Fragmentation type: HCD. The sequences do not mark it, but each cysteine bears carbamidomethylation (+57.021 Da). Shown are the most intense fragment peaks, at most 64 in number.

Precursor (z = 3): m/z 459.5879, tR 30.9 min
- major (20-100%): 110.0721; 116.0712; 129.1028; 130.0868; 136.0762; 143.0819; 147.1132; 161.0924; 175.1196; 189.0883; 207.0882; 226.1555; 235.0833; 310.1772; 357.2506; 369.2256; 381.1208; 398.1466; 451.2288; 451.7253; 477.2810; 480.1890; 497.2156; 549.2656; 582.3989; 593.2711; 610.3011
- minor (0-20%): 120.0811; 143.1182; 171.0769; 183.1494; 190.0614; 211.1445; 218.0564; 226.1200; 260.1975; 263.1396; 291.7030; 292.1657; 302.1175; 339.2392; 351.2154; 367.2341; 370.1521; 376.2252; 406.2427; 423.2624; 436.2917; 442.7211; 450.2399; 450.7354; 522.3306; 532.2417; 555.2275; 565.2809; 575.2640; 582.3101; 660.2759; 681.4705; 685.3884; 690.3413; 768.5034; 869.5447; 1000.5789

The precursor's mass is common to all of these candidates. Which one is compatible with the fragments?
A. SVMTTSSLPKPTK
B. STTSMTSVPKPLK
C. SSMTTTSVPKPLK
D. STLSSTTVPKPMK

Answer B: STTSMTSVPKPLK. Number of matched b and y ions: 1 for A, 10 for B, 8 for C and 2 for D.

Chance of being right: 0.99
Ions assigned: y1-H2O = 129.1028, y1-NH3 = 130.0868, y1 = 147.1132, a2 = 161.0924, b2-H2O = 171.0769, b2 = 189.0883, y2 = 260.1975, y5++ = 291.7030, y3-H2O = 339.2392, y3 = 357.2506, int(PKPL) = 436.2917, y5 = 582.3989, y6 = 681.4705, y7 = 768.5034, y8 = 869.5447, y9 = 1000.5789